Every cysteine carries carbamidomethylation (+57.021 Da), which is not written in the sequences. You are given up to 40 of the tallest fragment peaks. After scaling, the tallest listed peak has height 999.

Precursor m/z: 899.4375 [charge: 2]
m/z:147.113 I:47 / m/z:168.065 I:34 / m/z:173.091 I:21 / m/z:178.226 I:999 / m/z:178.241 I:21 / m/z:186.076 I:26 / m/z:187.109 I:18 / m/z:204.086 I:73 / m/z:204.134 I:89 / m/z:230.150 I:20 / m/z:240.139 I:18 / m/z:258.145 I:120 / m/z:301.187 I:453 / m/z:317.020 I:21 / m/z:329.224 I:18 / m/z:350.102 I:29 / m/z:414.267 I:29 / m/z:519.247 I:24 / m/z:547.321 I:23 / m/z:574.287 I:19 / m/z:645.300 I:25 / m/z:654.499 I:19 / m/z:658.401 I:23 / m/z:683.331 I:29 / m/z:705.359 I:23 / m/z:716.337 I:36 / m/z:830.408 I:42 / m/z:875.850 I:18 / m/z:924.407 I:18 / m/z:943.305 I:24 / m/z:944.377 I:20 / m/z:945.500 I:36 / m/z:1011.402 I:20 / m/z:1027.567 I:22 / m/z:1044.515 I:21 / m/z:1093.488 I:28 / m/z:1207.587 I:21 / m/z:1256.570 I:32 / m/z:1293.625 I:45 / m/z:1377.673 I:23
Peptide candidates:
- SGIVSM(+15.99)DFASSNTAIPGK (0.90)
Mods: oxidation on M6
Calculated mass: 1796.8615 Da
Explained intensity: 34%
Backbone bonds with an ion: 8 of 17
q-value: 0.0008
Neutral mass: 1796.860 Da
Order not shown by the fragments: S1-I3, V4-M6, D7-F8, S10-A14
Ion assignments: 301.19 [y3] | 258.15 [b3] | 204.13 [y2] | 147.11 [y1] | 945.50 [y10] | 350.10 [internal SM(+15.99)D] | 414.27 [y4] | 1207.59 [y12] | 230.15 [a3] | 187.11 [y2-NH3] | 924.41 [b9]

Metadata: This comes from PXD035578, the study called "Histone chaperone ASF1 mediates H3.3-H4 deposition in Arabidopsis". The analysed material came from Arabidopsis thaliana. The sample: strain: Col-0; method: IP-MS, 140 min gradient, Orbitrap. Digestion: trypsin. Method used for fragmentation: HCD.